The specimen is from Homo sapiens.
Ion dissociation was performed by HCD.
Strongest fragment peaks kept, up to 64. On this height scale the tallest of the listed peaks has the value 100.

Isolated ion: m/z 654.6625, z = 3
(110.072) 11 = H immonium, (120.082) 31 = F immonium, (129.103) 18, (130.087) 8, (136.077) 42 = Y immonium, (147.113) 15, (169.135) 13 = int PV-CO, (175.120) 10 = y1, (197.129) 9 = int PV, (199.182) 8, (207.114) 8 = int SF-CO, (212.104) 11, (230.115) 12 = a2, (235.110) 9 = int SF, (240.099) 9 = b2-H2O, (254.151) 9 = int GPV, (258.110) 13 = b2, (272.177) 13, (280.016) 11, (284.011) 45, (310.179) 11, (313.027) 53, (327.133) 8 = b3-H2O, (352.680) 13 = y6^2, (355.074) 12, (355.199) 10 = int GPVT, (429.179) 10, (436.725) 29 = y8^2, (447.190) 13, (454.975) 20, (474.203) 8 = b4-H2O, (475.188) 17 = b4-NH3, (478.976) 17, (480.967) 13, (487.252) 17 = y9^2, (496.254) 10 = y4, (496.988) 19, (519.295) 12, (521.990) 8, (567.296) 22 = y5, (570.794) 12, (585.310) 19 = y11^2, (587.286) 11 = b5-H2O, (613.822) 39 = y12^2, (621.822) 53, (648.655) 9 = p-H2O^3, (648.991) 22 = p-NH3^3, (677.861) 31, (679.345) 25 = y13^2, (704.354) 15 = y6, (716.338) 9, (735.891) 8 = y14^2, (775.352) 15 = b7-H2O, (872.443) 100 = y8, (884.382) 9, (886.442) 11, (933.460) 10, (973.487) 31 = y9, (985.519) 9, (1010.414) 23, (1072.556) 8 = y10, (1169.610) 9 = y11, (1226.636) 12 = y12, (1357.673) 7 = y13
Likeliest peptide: QESFIMGPVTPAHAGTYR (very high)
Mods: none
Calculated monoisotopic mass: 1960.9465 Da
Explained intensity: 57%
Bond coverage: 12 of 17
Protein match: Killer cell immunoglobulin-like receptor 3DL2 (KIR3DL2, P43630)
Position in protein: 77-94
Organism: Homo sapiens